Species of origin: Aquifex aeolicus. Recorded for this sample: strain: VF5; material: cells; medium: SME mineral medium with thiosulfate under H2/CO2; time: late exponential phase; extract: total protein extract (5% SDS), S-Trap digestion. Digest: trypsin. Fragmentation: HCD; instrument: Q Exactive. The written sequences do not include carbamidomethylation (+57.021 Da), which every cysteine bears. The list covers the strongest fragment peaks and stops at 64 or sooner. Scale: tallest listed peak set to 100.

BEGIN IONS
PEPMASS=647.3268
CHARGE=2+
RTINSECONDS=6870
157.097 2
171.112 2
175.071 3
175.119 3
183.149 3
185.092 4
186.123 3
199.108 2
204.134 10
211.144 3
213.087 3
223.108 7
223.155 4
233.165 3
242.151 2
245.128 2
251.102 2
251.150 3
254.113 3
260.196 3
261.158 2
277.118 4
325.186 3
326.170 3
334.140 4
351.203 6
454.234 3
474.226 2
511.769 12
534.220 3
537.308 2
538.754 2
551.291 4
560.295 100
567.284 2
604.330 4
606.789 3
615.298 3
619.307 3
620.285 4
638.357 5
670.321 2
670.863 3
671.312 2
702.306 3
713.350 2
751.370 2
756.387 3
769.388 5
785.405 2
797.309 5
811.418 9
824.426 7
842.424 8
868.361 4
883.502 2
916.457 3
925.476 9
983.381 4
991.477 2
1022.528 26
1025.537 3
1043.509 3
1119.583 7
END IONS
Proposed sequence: SSPPTWTSVFGK (confidence 99%)
Modifications: none | Chemical formula: C60H88N14O18 | Explained intensity: 59% | Bonds covered: 8 of 11 | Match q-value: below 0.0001 | Taxon: Aquifex aeolicus | Observed mass: 1292.639 Da
Peak assignments: 157.10 [int. SP-CO], 171.11 [int. PT-CO], 175.07 [b2], 185.09 [int. SP], 186.12 [y2-H2O], 199.11 [int. PT], 204.13 [y2], 254.11 [b3-H2O], 351.20 [y3], 454.23 [y8-H2O^2+], 511.77 [y9^2+], 537.31 [y5], 551.29 [y10-H2O^2+], 560.30 [y10^2+], 638.36 [y6], 670.32 [int. PPTWTS], 824.43 [y7], 925.48 [y8], 1022.53 [y9], 1119.58 [y10]